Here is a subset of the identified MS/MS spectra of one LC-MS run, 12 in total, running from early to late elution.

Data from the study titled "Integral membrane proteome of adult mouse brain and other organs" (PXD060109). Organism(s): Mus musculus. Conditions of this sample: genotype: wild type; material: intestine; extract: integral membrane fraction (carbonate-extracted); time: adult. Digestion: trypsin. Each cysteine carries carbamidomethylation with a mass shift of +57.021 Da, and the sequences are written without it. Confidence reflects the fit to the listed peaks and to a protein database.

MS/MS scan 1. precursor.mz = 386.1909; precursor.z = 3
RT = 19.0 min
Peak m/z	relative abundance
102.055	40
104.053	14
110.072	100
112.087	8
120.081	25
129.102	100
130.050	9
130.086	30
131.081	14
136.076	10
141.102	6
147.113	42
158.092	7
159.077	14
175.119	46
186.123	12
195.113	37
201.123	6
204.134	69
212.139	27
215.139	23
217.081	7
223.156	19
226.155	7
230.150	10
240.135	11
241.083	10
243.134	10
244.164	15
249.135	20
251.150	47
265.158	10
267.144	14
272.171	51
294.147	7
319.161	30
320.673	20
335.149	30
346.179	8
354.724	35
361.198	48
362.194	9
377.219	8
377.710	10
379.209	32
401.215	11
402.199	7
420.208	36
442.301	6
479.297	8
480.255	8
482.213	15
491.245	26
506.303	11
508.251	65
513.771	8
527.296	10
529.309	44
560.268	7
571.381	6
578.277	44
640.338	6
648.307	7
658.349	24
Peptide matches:
1. HLQEASATDGK | 99%
Ion assignments: {"y1": 147.11, "y2": 204.13, "y3": 319.16, "y4": 420.21, "y5": 491.25, "y6": 578.28, "b2": 251.15, "b3": 379.21, "b4": 508.25, "y1-H2O": 129.10, "y1-NH3": 130.09, "y2-H2O": 186.12, "y4-H2O": 402.20, "y6-H2O": 560.27, "b3-H2O": 361.20, "b6-H2O": 648.31, "a2": 223.16, "a4": 480.26, "AS-CO internal": 131.08, "AS internal": 159.08, "TD internal": 217.08, "E immonium": 102.06, "H immonium": 110.07}

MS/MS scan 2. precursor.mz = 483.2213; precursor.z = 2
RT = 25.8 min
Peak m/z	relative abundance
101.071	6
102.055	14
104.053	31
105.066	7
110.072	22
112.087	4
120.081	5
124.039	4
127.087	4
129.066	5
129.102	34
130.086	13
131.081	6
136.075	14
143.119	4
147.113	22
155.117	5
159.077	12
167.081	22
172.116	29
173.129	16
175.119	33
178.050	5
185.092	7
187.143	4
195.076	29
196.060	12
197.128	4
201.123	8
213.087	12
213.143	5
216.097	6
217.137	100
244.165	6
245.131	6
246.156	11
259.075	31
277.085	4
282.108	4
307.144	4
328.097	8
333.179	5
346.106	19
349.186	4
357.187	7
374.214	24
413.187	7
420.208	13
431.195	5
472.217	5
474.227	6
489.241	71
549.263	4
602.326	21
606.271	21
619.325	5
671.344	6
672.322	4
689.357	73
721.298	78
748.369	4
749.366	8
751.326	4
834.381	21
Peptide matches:
1. EM(+15.99)SIDQAR | 99%
Ion assignments: {"y1": 175.12, "y2": 246.16, "y3": 374.21, "y4": 489.24, "y5": 602.33, "y6": 689.36, "b2": 277.09, "y3-NH3": 357.19, "y4-NH3": 472.22, "y6-H2O": 671.34, "b2-CH4SO": 213.09, "b2-H2O": 259.08, "b3-H2O": 346.11, "a1": 102.06, "Q immonium": 101.07, "M immonium": 104.05, "R-NH3 immonium": 112.09}

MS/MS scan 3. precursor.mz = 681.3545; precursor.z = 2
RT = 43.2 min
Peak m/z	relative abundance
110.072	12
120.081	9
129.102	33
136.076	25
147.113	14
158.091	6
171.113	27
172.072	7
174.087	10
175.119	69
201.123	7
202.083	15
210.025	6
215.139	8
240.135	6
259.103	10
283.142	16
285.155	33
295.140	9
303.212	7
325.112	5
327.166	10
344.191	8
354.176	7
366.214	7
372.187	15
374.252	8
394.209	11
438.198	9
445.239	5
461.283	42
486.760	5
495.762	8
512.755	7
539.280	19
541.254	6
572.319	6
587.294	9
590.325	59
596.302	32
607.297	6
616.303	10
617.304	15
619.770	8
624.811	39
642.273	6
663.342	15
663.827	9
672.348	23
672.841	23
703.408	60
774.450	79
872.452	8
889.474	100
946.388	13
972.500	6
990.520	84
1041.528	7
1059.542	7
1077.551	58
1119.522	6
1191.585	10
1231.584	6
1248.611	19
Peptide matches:
1. LGNSTDALESAKR | 99%
Ion assignments: {"y1": 175.12, "y2": 303.21, "y3": 374.25, "y4": 461.28, "y5": 590.33, "y6": 703.41, "y7": 774.45, "y8": 889.47, "y8^2": 445.24, "y9": 990.52, "y9^2": 495.76, "y10": 1077.55, "y10^2": 539.28, "y11": 1191.59, "y11^2": 596.30, "y12": 1248.61, "y12^2": 624.81, "b2": 171.11, "b3": 285.16, "b4": 372.19, "y1-NH3": 158.09, "y5-H2O": 572.32, "y8-NH3": 872.45, "y9-H2O": 972.50, "y9-H2O^2": 486.76, "y10-H2O": 1059.54, "y11-H2O^2": 587.29, "y12-NH3": 1231.58, "y12-NH3^2": 616.30, "b4-H2O": 354.18, "b7-NH3": 642.27, "a4": 344.19, "parent-H2O^2": 672.35, "parent-NH3^2": 672.84, "GN internal": 172.07, "NS-CO internal": 174.09, "NS internal": 202.08, "GNS internal": 259.10}

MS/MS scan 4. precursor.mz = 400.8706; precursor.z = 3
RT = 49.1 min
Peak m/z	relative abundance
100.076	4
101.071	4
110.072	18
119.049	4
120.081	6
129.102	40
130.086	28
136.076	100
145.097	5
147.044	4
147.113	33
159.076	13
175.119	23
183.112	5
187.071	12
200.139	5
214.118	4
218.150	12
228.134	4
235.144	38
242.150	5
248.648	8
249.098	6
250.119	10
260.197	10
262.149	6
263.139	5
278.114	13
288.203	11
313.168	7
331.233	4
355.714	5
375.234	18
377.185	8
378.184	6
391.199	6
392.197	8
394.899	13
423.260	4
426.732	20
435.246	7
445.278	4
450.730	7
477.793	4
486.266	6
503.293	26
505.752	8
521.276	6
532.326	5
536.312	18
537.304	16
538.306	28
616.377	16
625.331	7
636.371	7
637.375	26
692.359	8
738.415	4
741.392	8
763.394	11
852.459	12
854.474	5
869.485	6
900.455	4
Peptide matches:
1. ATQHACMLLR | 90%
Ion assignments: {"y1": 175.12, "y2": 288.20, "y4": 532.33, "y5": 692.36, "y6": 763.39, "y7": 900.46, "y7^2": 450.73, "a2": 145.10, "Q immonium": 101.07, "H immonium": 110.07}

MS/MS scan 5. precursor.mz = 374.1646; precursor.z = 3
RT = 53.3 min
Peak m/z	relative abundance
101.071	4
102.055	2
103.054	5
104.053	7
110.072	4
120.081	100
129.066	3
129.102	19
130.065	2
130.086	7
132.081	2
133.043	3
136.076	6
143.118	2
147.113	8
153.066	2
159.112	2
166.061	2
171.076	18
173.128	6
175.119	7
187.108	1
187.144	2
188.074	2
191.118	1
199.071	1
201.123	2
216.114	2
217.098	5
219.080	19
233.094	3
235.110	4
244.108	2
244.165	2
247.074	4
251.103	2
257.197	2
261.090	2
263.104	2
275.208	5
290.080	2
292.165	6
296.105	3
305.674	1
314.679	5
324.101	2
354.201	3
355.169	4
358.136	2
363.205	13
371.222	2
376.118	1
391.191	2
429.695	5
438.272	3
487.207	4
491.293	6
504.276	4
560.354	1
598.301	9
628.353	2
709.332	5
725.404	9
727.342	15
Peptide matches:
1. FDMECYKK | 99%
Ion assignments: {"y1": 147.11, "y2": 275.21, "y3": 438.27, "y4": 598.30, "y5": 727.34, "y6^2": 429.70, "y7^2": 487.21, "b2": 263.10, "y1-H2O": 129.10, "y1-NH3": 130.09, "y2-H2O": 257.20, "y5-H2O": 709.33, "y5-H2O^2": 355.17, "a2": 235.11, "DM-CO internal": 219.08, "ME-CO internal": 233.09, "DM internal": 247.07, "ME internal": 261.09, "EC internal": 290.08, "YK internal": 292.17, "CY-CO internal": 296.11, "CY internal": 324.10, "DME internal": 376.12, "E immonium": 102.06, "M immonium": 104.05, "F immonium": 120.08, "C(cam) immonium": 133.04, "Y immonium": 136.08}

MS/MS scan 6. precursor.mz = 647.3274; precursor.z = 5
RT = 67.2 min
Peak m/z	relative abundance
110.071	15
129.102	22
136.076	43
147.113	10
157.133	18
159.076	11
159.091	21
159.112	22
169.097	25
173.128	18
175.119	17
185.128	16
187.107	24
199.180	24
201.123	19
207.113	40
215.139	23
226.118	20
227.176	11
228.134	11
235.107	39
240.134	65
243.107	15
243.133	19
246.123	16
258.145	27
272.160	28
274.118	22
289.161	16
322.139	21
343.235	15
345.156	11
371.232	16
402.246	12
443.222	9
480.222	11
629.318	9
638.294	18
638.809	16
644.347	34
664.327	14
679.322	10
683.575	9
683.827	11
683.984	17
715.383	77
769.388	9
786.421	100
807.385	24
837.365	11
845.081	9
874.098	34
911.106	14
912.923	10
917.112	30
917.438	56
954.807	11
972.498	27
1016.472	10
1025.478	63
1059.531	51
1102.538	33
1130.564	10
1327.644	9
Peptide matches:
1. VSALIESLNQKPQSTGDHPQPTDTTHTTTK | 90%
Ion assignments: {"y1": 147.11, "y10": 1102.54, "y12": 1327.64, "y12^2": 664.33, "y12^3": 443.22, "y17^2": 912.92, "y19^2": 1025.48, "y19^3": 683.98, "y22^3": 807.39, "y23^3": 845.08, "y24^3": 874.10, "y25^3": 917.11, "y26^3": 954.81, "b2": 187.11, "b3": 258.15, "b4": 371.23, "y1-H2O": 129.10, "y19-H2O^2": 1016.47, "b2-H2O": 169.10, "b3-H2O": 240.13, "a2": 159.11, "a4": 343.24, "SAL internal": 272.16, "H immonium": 110.07}
Apparently also in the isolation window: YASWAANQINR, charge 2, m/z 647.32; its peaks: y1 175.12, b2 235.11, y2 289.16, b3 322.14, y3 402.25, y5 644.35, y6 715.38, y7 786.42, y8 972.50, y9 1059.53, y10 1130.56

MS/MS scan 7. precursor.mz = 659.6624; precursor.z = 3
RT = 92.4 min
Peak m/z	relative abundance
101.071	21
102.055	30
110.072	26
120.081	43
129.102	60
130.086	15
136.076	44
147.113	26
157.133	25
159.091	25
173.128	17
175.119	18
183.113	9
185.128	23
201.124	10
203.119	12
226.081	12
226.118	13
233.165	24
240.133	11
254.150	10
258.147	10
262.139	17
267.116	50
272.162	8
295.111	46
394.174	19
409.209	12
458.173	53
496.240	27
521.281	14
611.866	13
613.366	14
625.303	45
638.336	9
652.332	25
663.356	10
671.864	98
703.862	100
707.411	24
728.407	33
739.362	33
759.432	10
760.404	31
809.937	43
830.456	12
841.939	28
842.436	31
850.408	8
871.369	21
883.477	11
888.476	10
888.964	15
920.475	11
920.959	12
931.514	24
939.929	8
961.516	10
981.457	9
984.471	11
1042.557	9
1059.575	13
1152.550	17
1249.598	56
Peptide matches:
1. M(+15.99)FYIPQRPYM(+15.99)SVGSLR | 90%
Ion assignments: {"y1": 175.12, "y12^2": 703.86, "y13^2": 760.40, "y14^2": 841.94, "b2": 295.11, "b3": 458.17, "y12-CH4SO^2": 671.86, "y13-CH4SO^2": 728.41, "y14-CH4SO^2": 809.94, "b3-CH4SO": 394.17, "b7-CH4SO": 888.48, "a2": 267.12, "Q immonium": 101.07, "F immonium": 120.08, "Y immonium": 136.08, "y14^2 13C": 842.44}

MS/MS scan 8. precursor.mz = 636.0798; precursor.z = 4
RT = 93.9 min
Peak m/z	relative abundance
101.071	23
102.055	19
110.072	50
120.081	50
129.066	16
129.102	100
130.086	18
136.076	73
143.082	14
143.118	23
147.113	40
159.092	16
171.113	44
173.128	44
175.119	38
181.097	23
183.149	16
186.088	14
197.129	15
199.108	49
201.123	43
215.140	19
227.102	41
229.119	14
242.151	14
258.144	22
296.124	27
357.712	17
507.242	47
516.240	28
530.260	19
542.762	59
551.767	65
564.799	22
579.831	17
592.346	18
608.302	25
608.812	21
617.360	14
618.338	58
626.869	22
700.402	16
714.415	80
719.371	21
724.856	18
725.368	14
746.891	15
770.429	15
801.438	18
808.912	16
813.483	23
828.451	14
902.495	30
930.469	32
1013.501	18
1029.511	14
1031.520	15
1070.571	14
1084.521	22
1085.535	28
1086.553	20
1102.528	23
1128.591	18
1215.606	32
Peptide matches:
1. ADQHHLDLTALPTPESTPTLQQK | 90%
Ion assignments: {"y1": 147.11, "y5": 617.36, "y6": 714.42, "y6^2": 357.71, "y8": 902.50, "y10": 1128.59, "y10^2": 564.80, "b10": 1102.53, "b10^2": 551.77, "b11": 1215.61, "b19^2": 1013.50, "y1-H2O": 129.10, "y1-NH3": 130.09, "y2-NH3": 258.14, "b9-H2O^2": 507.24, "b10-H2O": 1084.52, "b10-H2O^2": 542.76, "Q immonium": 101.07, "E immonium": 102.06, "H immonium": 110.07}

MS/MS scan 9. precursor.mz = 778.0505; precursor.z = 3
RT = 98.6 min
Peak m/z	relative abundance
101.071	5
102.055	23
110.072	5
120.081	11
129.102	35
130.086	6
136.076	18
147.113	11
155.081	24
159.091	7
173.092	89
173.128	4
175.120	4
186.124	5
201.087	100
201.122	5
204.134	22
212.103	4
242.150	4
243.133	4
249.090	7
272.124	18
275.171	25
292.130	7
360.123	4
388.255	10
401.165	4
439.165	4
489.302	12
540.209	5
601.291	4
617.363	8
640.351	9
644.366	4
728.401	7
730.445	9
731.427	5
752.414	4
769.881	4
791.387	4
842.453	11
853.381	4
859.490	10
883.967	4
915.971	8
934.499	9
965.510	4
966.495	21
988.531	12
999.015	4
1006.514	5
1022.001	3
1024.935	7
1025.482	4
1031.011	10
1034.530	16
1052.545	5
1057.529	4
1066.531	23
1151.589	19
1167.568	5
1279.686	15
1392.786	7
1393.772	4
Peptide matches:
1. AEAETM(+15.99)YQIKYEELQTLAGK | 99%
Ion assignments: {"y1": 147.11, "y2": 204.13, "y3": 275.17, "y4": 388.26, "y5": 489.30, "y6": 617.36, "y7": 730.45, "y8": 859.49, "y9": 988.53, "y10": 1151.59, "y11": 1279.69, "y11^2": 640.35, "y12": 1392.79, "y14^2": 842.45, "y15^2": 915.97, "y16^2": 966.50, "y17^2": 1031.01, "y18^2": 1066.53, "b2": 201.09, "b3": 272.12, "b4": 401.17, "y1-H2O": 129.10, "y1-NH3": 130.09, "y2-H2O": 186.12, "y13-NH3^2": 752.41, "y15-CH4SO^2": 883.97, "y16-CH4SO^2": 934.50, "y17-CH4SO^2": 999.02, "y17-H2O^2": 1022.00, "y18-CH4SO^2": 1034.53, "y18-H2O^2": 1057.53, "a2": 173.09, "QI internal": 242.15, "EL internal": 243.13, "TM(+15.99) internal": 249.09, "YQ internal": 292.13, "M(+15.99)YQ internal": 439.17, "TM(+15.99)YQ internal": 540.21, "Q immonium": 101.07, "E immonium": 102.06, "Y immonium": 136.08}

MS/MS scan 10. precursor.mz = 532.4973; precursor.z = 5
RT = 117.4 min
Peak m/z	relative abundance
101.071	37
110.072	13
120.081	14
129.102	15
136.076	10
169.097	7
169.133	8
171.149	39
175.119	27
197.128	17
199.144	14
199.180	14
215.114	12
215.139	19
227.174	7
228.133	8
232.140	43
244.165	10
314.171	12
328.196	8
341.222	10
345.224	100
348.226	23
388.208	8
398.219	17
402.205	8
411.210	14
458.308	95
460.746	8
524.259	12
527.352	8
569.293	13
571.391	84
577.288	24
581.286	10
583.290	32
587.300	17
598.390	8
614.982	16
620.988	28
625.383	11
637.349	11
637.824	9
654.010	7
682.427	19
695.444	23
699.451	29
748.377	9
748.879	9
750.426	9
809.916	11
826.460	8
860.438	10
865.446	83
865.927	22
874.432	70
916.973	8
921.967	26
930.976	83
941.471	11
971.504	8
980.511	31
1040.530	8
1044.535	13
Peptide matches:
1. ELSKEPHVATSPRDEALVQLLLGR | 90%
Ion assignments: {"y1": 175.12, "y2": 232.14, "y3": 345.22, "y4": 458.31, "y5": 571.39, "y6": 699.45, "b5": 587.30, "b7^2": 411.21, "b8^2": 460.75, "b16^2": 874.43, "b16^3": 583.29, "b17^2": 930.98, "b17^3": 620.99, "b18^2": 980.51, "b18^3": 654.01, "b19^2": 1044.54, "y2-NH3": 215.11, "y3-NH3": 328.20, "y6-NH3": 682.43, "b5-H2O": 569.29, "b7-H2O^2": 402.21, "b16-NH3^2": 865.93, "b17-H2O^2": 921.97, "b18-H2O^2": 971.50, "a2": 215.14, "LL-CO internal": 199.18, "LL internal": 227.17, "VQ internal": 228.13, "EAL internal": 314.17, "Q immonium": 101.07, "H immonium": 110.07}

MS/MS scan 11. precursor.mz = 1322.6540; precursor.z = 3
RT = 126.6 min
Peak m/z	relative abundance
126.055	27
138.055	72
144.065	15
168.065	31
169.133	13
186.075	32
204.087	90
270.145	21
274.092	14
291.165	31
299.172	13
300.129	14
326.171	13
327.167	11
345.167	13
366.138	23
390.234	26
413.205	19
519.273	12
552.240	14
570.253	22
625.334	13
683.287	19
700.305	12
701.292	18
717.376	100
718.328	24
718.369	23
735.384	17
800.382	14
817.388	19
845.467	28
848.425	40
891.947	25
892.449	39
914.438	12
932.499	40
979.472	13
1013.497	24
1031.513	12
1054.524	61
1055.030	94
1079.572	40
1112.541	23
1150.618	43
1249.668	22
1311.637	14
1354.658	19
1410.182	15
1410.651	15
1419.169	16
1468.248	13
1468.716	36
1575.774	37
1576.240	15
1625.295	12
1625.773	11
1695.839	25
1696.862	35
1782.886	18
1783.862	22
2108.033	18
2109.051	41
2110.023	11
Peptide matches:
1. SSIGQNMVTIVQSNGNLDPVESPEGYVAFSKPTEVSGK | 90%
Ion assignments: {"y3": 291.17, "y4": 390.23, "y5": 519.27, "y7": 717.38, "y8": 845.47, "y9": 932.50, "y10": 1079.57, "y11": 1150.62, "y12": 1249.67, "y12^2": 625.33, "y14^2": 735.38, "y16": 1695.84, "y16^2": 848.43, "y17": 1782.89, "y17^2": 891.95, "y20": 2108.03, "y20^2": 1054.52, "y26^2": 1354.66, "y28^2": 1468.25, "b7": 718.33, "b8": 817.39, "b10": 1031.51, "b31^2": 1625.30, "y27-NH3^2": 1410.18, "b3-H2O": 270.15, "b4-H2O": 327.17, "b6-NH3": 570.25, "b7-H2O": 700.31, "b7-NH3": 701.29, "b10-H2O": 1013.50, "IGQ internal": 299.17, "GQN internal": 300.13, "LDP internal": 326.17, "PVES internal": 413.21, "y17^2 13C": 892.45, "y20^2 13C": 1055.03, "y20 13C": 2109.05}

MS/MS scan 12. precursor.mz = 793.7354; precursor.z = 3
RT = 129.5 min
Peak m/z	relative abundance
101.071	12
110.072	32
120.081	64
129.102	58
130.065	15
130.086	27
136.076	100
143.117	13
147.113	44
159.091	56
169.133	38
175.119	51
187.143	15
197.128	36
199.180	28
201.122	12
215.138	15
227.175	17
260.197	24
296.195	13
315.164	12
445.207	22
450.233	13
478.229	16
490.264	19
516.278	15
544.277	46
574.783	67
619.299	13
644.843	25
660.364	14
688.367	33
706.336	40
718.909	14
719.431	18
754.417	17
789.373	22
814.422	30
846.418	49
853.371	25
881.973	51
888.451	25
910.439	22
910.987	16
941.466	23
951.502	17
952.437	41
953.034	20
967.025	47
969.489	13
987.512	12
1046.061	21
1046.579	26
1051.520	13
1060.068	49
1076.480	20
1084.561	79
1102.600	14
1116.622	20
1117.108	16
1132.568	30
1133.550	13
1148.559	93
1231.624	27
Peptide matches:
1. YSGGLPLPPSYVPVVM(+15.99)SELSDR | 99%
Ion assignments: {"y1": 175.12, "y4": 490.26, "y5": 619.30, "y6": 706.34, "y7": 853.37, "y8": 952.44, "y9": 1051.52, "y10": 1148.56, "y10^2": 574.78, "y15^2": 846.42, "b5": 478.23, "b7": 688.37, "b11": 1132.57, "b12": 1231.62, "y9-CH4SO": 987.51, "y10-CH4SO": 1084.56, "y14-NH3^2": 789.37, "y15-CH4SO^2": 814.42, "a5": 450.23, "VPV internal": 296.20, "SGGL internal": 315.16, "PPSY internal": 445.21, "PPSYV internal": 544.28, "Y immonium": 136.08}